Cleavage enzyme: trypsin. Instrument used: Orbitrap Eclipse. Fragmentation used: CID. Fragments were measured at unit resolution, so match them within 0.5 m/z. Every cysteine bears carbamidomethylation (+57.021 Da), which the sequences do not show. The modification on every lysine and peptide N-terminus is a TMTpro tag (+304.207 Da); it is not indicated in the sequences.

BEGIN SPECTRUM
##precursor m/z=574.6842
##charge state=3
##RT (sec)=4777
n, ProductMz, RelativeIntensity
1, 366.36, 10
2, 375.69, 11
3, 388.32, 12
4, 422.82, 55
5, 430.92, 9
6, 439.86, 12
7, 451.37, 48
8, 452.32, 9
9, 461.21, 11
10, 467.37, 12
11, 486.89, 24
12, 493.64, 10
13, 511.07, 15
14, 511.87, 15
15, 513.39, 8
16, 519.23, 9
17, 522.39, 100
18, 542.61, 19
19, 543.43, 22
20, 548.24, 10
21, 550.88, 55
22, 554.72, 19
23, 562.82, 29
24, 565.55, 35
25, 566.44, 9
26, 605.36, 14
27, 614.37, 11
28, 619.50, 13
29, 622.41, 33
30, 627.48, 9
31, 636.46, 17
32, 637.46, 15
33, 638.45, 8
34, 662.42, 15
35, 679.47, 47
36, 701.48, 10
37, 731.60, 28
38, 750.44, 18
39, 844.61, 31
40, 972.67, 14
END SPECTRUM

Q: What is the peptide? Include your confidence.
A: AIELIQAGGNK
Certainty: confident

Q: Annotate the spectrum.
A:
451.37	y1
565.55	y2
622.41	y3
679.47	y4
750.44	y5
375.69	y5^2
439.86	y6^2
731.60	b4
844.61	b5
422.82	b5^2
972.67	b6
486.89	b6^2
522.39	b7^2
550.88	b8^2
636.46	b10^2
605.36	y3-NH3
662.42	y4-NH3
513.39	b7-H2O^2
627.48	b10-H2O^2
452.32	y1 13C
566.44	y2 13C

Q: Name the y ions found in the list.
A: y1, y2, y3, y4, y5 and y6.

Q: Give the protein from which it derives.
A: Membrane-associated guanylate kinase, WW and PDZ domain-containing protein 3 (MAGI3, Q5TCQ9), residues 1084 to 1094.

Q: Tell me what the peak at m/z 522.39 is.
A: m/z 522.39 is due to b7^2, that is, the first 7 residues (AIELIQA), charge 2+.